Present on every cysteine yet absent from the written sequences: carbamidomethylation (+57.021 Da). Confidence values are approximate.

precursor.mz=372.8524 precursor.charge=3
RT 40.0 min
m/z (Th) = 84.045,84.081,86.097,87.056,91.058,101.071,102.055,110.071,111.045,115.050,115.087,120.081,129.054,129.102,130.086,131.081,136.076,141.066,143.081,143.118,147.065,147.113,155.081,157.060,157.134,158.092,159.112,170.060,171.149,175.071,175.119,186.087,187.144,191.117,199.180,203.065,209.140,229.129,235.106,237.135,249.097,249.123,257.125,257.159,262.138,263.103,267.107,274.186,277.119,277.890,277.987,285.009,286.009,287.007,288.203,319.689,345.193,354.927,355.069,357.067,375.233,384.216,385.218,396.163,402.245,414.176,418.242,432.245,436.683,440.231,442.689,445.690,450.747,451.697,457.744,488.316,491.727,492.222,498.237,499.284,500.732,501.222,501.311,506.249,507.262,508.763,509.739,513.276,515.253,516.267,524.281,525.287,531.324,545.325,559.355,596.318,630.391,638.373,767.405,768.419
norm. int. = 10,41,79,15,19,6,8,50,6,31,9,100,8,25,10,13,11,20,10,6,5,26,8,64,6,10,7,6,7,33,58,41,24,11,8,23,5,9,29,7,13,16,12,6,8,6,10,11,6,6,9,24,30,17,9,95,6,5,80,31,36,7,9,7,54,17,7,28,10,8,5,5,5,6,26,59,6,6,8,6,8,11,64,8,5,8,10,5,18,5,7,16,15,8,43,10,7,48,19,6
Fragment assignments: 120.081 Imm-F; 319.689 y5++; 501.311 y4; 175.119 y1; 402.245 y3; 110.071 Imm-H; 638.373 y5; 175.071 a2; 457.744 y7++; 203.065 b2; 767.405 y6; 515.253 y8++; 414.176 internal FEH; 274.186 y2; 84.045 Imm-E-H2O; 158.092 y1-NH3; 385.218 y3-NH3; 102.055 Imm-E; 506.249 y8-H2O++; 396.163 internal FEH-H2O; 101.071 Imm-Q; 257.159 y2-NH3
Candidates, best first:
1. SDFEHVQVR | 99%
Modified residues: none
Molecular formula: C48H73N15O16
Precursor mass error: -0.5 ppm
Explained intensity: 36%
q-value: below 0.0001
Precursor neutral mass: 1115.535 Da
Order not shown by the fragments: none
Apparently also in the isolation window: GGAALSIR (2+), giving 115.050 b2; 186.087 b3; 257.125 b4; 288.203 y2; 375.233 y3; 488.316 y4; 559.355 y5; 630.391 y6

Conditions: The sample under study is from Bacillus atrophaeus ATCC 9372. Conditions of this sample: strain: ATCC 9372; material: spores; extract: SDS-PAGE single band, trypsin digest. Protease: trypsin. Analysis was carried out on Q Exactive HF.